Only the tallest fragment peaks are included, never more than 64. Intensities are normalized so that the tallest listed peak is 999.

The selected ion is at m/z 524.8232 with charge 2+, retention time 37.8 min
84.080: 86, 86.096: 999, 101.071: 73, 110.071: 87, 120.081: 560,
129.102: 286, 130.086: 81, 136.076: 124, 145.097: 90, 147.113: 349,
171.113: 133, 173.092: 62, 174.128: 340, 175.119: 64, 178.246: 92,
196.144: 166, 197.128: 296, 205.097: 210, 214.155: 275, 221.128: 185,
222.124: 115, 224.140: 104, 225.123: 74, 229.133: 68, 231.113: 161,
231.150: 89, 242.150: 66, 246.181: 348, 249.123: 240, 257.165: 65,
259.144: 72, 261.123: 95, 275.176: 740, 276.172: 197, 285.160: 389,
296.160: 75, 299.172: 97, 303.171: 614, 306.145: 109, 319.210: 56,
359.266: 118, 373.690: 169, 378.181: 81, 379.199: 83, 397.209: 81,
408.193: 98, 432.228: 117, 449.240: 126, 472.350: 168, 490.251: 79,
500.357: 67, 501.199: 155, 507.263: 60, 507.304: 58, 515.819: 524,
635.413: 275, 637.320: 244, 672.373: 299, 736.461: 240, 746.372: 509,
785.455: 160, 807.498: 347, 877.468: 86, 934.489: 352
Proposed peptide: QLATYLIVK, probability 99%
Modified residues: none; Formula: C50H85N11O13; Calculated monoisotopic mass: 1047.6328 Da; Bond coverage: 7 of 8
Peak assignments: 147.113 y1; 246.181 y2; 359.266 y3; 472.350 y4; 635.413 y5; 736.461 y6; 807.498 y7; 242.150 b2; 129.102 y1-H2O; 130.086 y1-NH3; 224.140 b2-H2O; 225.123 b2-NH3; 296.160 b3-NH3; 397.209 b4-NH3; 672.373 b6-H2O; 785.455 b7-H2O; 101.071 a1; 214.155 a2; 515.819 precursor-H2O++; 449.240 internal-LATY; 84.080 immonium K-NH3; 86.096 immonium L/I; 136.076 immonium Y

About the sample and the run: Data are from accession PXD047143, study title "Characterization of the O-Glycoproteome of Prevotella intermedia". The sample under study is from Prevotella intermedia ATCC 25611 = DSM 20706. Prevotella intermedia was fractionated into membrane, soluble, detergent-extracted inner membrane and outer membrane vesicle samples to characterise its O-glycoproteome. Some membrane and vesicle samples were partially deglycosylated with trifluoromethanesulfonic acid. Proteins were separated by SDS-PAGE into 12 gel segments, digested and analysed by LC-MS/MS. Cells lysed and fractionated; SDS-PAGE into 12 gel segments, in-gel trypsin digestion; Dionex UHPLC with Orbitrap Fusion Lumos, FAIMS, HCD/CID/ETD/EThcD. Sample conditions: strain: ATCC 25611. Proteins were digested with trypsin. Spectrometer: Orbitrap Fusion Lumos.